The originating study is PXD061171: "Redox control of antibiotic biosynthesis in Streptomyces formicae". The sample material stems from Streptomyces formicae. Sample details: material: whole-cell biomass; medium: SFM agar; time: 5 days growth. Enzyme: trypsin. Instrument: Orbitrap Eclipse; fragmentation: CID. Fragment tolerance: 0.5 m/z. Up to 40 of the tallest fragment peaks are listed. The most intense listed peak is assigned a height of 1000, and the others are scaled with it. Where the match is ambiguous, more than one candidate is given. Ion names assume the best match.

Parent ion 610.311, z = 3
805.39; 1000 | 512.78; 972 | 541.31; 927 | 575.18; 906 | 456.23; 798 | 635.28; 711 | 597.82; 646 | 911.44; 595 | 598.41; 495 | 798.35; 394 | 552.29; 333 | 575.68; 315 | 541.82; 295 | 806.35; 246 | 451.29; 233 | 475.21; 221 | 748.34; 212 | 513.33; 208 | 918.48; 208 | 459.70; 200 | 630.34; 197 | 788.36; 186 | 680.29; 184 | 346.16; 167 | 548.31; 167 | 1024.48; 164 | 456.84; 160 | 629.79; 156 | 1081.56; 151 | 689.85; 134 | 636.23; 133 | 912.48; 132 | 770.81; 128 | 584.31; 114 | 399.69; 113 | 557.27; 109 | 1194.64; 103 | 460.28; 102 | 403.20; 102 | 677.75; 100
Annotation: 346.16: y3+, 475.21: y4+, 748.34: y6+, 805.39: y7+, 403.20: y7++, 918.48: y8+, 459.70: y8++, 798.35: b5+, 399.69: b5++, 911.44: b6+, 456.23: b6++, 1024.48: b7+, 512.78: b7++, 1081.56: b8+, 541.31: b8++, 677.75: b10++, 770.81: b12++, 788.36: y7-NH3+, 597.82: y10++ or b9++, 635.28: y5+ or b4+, 1194.64: b9+ or y10+, 806.35: y7+ M+1, 912.48: b6+ M+1
Rank 1: [TMTpro]-DGTGYLLGLC[Carbamidomethyl]EGNR, 99%
Modifications: a TMTpro tag on the N-terminus and carbamidomethylation on C10 | Share of listed intensity explained: 67% | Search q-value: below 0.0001 | Protein match: Uncharacterized protein (KY5_6409c, A0A291QIS1) | Protein positions: 171-184 | Species: Streptomyces formicae | Order not fixed by the main ion series: D1-Y5, L9-C10, N13-R14